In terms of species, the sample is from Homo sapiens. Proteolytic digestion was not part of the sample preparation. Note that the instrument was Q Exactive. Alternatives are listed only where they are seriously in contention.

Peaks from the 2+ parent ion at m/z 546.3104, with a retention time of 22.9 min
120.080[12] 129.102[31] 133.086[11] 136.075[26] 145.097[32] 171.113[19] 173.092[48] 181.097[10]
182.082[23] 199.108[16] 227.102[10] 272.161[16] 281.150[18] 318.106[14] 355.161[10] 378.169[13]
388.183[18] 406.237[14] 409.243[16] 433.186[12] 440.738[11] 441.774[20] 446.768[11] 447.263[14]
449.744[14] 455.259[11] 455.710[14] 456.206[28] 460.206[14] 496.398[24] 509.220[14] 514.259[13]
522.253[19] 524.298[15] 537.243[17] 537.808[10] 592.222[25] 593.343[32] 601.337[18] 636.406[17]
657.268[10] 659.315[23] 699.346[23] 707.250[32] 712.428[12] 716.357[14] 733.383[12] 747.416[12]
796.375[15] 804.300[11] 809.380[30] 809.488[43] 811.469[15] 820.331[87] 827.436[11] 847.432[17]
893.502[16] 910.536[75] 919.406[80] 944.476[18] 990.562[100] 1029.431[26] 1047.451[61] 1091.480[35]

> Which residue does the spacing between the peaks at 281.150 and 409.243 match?
Difference 128.093, in line with lysine (K) (residue mass 128.095).

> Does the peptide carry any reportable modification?
No, there is none to report.

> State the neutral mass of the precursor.
The expression (m/z − 1.00728) × 2 evaluates to 1090.606 Da.

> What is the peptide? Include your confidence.
1) TPEQVKKVY [0.99]

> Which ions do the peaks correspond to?
990.56 = y8, 910.54 = b8, 456.21 = b4, 136.08 = Y immonium, 182.08 = y1, 171.11 = a2, 281.15 = y2, 636.41 = y5, 409.24 = y3, 199.11 = b2, 893.50 = y7, 811.47 = b7, 406.24 = b7^2, 447.26 = y7^2, 446.77 = b8-H2O^2, 355.16 = int PEQ, 181.10 = b2-H2O

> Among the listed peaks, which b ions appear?
b2, b4, b7 and b8.

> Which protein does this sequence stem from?
Auxilin (DNAJC6, O75061), residues 861 to 869.

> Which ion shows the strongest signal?
Identity of m/z 990.562: y8 - the last 8 residues (PEQVKKVY), charge 1+.